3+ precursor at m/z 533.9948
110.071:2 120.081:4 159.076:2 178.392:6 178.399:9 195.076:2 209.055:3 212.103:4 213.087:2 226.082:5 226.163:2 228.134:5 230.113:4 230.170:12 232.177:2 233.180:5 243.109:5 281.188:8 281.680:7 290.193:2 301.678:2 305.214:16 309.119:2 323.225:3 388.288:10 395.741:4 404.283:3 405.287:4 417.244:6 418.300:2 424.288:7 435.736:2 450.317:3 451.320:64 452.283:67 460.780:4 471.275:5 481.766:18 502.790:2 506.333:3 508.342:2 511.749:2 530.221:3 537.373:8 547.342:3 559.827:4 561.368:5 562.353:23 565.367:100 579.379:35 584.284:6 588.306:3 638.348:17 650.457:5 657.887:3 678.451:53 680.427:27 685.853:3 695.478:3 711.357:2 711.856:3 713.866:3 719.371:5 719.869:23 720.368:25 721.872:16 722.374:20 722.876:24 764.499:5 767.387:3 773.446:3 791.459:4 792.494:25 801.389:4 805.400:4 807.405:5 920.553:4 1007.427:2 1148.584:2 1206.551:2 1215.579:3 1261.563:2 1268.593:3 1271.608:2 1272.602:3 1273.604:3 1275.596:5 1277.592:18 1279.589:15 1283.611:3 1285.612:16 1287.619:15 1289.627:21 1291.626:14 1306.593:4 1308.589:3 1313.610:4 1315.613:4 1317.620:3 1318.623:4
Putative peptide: (tmtpro)-FILNQTQK(tmtpro) (confidence 99%)
Mods: a TMTpro tag on the N-terminus and a TMTpro tag on K8
Elemental formula: C61[13C]14H124N14[15N]4O19
Theoretical neutral mass: 1598.9641 Da
Mass error: -1.0 ppm
Explained intensity: 51%
Backbone bonds with an ion: 7 of 7
Protein: Chromatin structure-remodeling complex subunit RSC7 (NPL6, P32832)
Position in protein: 192-199
Neutral mass: 1598.963 Da
Order not shown by the fragments: none
Fragment assignments: 120.081: imm F | 212.103: int QT-H2O | 226.163: y1++ | 228.134: int LN | 230.113: int QT | 243.109: int NQ | 281.680: y2-NH3++ | 290.193: y2++ | 305.214: whole tag | 395.741: y4-H2O++ | 424.288: a1 | 451.320: y1 | 452.283: b1 | 537.373: a2 | 561.368: y2-H2O | 562.353: y2-NH3 | 565.367: b2 | 579.379: y2 | 650.457: a3 | 678.451: b3 | 680.427: y3 | 764.499: a4 | 791.459: y4-NH3 | 792.494: b4 | 920.553: b5

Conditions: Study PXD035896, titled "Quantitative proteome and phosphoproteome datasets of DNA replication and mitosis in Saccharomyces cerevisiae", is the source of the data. The origin of the sample is Saccharomyces cerevisiae. The peptides result from digestion with trypsin. Fragmentation mode: HCD.